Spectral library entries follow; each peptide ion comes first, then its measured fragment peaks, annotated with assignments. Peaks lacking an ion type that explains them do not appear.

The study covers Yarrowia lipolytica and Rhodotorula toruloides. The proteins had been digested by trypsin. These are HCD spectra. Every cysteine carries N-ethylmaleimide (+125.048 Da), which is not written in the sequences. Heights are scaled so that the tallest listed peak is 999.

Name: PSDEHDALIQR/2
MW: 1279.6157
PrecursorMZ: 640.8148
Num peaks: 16
110.070 229 immonium H
175.118 383 y1
300.121 261 b3
416.262 176 y3
426.736 293 y7++
433.191 200 b8++
548.775 361 y9++
566.221 281 b5
583.284 356 y10-H2O++
592.287 999 y10++
600.381 640 y5
631.811 707 prec-H2O++
715.411 959 y6
852.466 787 y7
981.522 310 y8
1096.542 255 y9
Certainty: high